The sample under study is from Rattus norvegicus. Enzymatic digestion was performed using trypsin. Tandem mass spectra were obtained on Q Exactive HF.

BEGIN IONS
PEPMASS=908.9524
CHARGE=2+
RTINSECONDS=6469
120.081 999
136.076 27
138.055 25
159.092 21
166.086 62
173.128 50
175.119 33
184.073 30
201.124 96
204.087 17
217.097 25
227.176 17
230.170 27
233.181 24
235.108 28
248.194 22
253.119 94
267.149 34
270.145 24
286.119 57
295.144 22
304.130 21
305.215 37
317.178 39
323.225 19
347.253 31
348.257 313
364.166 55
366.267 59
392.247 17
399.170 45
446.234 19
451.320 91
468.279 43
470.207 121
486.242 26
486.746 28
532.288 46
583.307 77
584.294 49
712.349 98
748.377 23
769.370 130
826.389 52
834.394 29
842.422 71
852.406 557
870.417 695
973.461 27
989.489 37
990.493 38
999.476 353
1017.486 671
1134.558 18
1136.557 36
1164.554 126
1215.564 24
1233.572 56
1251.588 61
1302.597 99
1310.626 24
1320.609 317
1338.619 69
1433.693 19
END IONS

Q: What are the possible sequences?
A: (+304.21)-YDEGTFFSSILSF
How sure: 99%

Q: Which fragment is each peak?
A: 120.081 [F immonium], 870.417 [b5], 1017.486 [b6], 852.406 [b5-H2O], 999.476 [b6-H2O], 1320.609 [b9-H2O], 769.370 [b4], 1164.554 [b7], 712.349 [b3], 201.124 [int(SI)], 253.119 [y2], 583.307 [b2], 842.422 [a5], 1338.619 [b9], 166.086 [y1], 1251.588 [b8], 1233.572 [b8-H2O], 173.128 [int(SI-CO)], 468.279 [b1], 990.493 [a6 13C], 989.489 [a6], 305.215 [cleaved tag], 1136.557 [a7], 267.149 [int(FF-CO)], 235.108 [y2-H2O], 136.076 [Y immonium], 1310.626 [a9], 295.144 [int(FF)], 1433.693 [b10-H2O], 227.176 [int(IL)]

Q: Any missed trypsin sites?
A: No site was missed.

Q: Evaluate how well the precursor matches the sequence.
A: Theoretical m/z 908.9519; mass error +0.6 ppm.

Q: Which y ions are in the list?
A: y1 and y2.